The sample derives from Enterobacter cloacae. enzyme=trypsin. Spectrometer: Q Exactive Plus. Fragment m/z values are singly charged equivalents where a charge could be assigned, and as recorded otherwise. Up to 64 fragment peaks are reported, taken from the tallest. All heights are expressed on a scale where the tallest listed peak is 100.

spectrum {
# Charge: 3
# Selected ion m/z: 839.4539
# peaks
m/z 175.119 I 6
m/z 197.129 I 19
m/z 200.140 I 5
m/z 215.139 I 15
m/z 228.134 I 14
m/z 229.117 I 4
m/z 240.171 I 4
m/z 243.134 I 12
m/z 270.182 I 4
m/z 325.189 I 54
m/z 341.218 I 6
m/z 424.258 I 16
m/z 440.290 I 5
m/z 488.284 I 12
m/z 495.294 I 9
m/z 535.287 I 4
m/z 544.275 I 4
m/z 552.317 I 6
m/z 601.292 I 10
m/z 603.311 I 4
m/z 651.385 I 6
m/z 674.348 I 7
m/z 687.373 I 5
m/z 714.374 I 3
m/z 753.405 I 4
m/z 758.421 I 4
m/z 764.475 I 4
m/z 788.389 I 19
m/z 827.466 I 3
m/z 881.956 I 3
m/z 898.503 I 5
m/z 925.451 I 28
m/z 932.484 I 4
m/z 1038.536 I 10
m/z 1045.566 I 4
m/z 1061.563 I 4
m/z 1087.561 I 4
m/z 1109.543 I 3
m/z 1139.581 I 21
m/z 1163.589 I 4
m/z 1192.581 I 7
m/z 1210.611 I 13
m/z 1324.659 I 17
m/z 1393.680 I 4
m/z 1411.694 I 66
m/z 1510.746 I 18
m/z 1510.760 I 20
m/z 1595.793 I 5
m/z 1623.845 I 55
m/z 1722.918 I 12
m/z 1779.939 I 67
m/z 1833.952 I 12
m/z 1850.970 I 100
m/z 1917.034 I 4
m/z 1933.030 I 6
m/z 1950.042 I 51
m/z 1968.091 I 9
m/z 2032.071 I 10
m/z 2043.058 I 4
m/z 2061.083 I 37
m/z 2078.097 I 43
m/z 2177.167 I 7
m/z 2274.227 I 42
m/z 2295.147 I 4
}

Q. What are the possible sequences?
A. LEPVQVAGVLVSNATLHNADEIAR
Estimated probability: 0.99
Also possible: none in contention

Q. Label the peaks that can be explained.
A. y1 175.119 | int PV 197.129 | int VQ-28 200.140 | a2 215.139 | int VQ 228.134 | b2 243.134 | int GVL 270.182 | int PVQ 325.189 | int AGVL 341.218 | int PVQV 424.258 | y4 488.284 | int PVQVA 495.294 | int PVQVAG 552.317 | y5 603.311 | y6 674.348 | y7 788.389 | y17-17^2+ 881.956 | y8 925.451 | y9 1038.536 | y10 1139.581 | y11 1210.611 | y12 1324.659 | y13-18 1393.680 | y13 1411.694 | y14 1510.760 | y15 1623.845 | y16 1722.918 | y17 1779.939 | y18-17 1833.952 | y18 1850.970 | y19-17 1933.030 | y19 1950.042 | y20-17 2061.083 | y20 2078.097 | y21 2177.167 | y22 2274.227

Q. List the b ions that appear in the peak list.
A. b2.

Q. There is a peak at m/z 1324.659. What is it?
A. m/z 1324.659 is due to y12, that is, the last 12 residues (NATLHNADEIAR), charge 1+.

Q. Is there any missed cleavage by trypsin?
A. No missed sites.